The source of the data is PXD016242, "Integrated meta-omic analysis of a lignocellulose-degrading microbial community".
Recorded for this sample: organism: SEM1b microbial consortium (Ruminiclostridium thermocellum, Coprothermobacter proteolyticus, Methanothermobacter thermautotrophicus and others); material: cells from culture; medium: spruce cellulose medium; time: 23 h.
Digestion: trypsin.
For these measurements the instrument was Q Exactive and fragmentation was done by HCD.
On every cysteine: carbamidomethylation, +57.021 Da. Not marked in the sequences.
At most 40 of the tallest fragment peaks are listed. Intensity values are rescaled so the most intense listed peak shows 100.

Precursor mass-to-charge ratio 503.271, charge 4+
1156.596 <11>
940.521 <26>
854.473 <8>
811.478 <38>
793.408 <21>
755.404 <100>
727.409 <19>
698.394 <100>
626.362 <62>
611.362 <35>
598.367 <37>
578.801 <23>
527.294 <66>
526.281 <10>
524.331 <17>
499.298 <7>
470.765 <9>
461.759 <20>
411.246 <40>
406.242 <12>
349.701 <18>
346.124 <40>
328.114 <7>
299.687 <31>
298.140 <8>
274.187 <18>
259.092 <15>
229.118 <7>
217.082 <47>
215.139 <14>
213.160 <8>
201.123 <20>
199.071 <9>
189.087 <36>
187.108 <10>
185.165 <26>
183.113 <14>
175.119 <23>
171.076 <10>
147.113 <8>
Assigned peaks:
y_1	175.119
y_2	274.187
y_3	411.246
y_4	524.331
y_5	611.362
y_6	698.394
y_6²⁺	349.701
y_7	811.478
y_7²⁺	406.242
y_8	940.521
y_8²⁺	470.765
y_10	1156.596
y_10²⁺	578.801
b_5	527.294
b_6	626.362
b_7	755.404
b_8	854.473
y_8-H2O²⁺	461.759
y_9-H2O²⁺	526.281
a_5	499.298
a_6	598.367
a_7	727.409
LS-H2O internal	183.113
VS internal	187.108
SE-CO internal	189.087
SE-H2O internal	199.071
LS internal	201.123
SE internal	217.082
VE internal	229.118
EE internal	259.092
SEE-H2O internal	328.114
SEE internal	346.124
Candidate sequences:
#1 LREAGVEVSEELSSIHVR (prob. 99%)
Mods: none
Chemical formula: C85H144N26O30
Calculated mass: 2009.0542 Da
Protein's organism: Acetivibrio thermocellus